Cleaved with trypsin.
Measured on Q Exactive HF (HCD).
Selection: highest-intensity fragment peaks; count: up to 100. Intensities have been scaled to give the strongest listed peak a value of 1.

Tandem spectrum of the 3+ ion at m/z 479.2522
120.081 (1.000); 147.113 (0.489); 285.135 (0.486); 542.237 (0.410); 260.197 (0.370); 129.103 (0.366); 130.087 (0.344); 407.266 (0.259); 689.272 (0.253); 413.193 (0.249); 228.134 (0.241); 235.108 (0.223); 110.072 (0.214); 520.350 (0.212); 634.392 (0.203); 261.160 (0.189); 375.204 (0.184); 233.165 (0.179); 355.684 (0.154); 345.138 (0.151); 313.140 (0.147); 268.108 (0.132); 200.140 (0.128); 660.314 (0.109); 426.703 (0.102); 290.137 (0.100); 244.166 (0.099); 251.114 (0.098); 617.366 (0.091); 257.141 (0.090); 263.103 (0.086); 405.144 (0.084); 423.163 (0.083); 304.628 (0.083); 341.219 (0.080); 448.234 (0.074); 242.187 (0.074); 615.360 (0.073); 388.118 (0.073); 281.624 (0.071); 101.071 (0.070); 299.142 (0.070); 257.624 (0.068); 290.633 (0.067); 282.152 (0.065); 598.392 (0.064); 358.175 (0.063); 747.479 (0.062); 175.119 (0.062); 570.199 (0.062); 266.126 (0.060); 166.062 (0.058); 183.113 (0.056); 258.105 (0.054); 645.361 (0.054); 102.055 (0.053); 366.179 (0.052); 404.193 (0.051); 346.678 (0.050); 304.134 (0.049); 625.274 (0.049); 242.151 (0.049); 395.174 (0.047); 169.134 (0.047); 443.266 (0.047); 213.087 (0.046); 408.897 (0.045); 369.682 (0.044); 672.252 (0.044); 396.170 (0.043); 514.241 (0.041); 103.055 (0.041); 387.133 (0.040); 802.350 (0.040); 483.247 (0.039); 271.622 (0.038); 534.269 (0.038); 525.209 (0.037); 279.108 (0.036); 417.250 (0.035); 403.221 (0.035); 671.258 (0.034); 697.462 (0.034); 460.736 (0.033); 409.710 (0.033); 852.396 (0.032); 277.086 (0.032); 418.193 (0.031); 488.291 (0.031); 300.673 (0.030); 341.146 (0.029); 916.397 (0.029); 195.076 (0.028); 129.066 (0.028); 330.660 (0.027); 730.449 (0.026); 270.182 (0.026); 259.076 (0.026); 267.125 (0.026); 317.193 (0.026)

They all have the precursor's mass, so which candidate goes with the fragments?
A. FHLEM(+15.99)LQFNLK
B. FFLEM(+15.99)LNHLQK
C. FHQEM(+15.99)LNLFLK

C. b and y ion matches: 4 for A, 1 for B and 14 for C.

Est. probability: 0.99
Labelled peaks: 147.113 -> y1+, 260.197 -> y2+, 407.266 -> y3+, 520.350 -> y4+, 634.392 -> y5+, 747.479 -> y6+, 285.135 -> b2+, 413.193 -> b3+, 542.237 -> b4+, 271.622 -> b4++, 689.272 -> b5+, 345.138 -> b5++, 802.350 -> b6+, 916.397 -> b7+, 129.103 -> y1-H2O+, 130.087 -> y1-NH3+, 242.187 -> y2-H2O+, 617.366 -> y5-NH3+, 730.449 -> y6-NH3+, 267.125 -> b2-H2O+, 396.170 -> b3-NH3+, 525.209 -> b4-NH3+, 625.274 -> b5-CH4SO+, 671.258 -> b5-H2O+, 672.252 -> b5-NH3+, 852.396 -> b7-CH4SO+, 257.141 -> a2+, 514.241 -> a4+, 200.140 -> internal-LN-CO, 228.134 -> internal-LN, 233.165 -> internal-LF-CO, 259.076 -> internal-EM(+15.99)-H2O, 261.160 -> internal-LF, 266.126 -> internal-HQ, 277.086 -> internal-EM(+15.99), 341.219 -> internal-LNL, 375.204 -> internal-NLF, 387.133 -> internal-QEM(+15.99)-H2O, 405.144 -> internal-QEM(+15.99), 101.071 -> Q immonium, 102.055 -> E immonium, 110.072 -> H immonium, 120.081 -> F immonium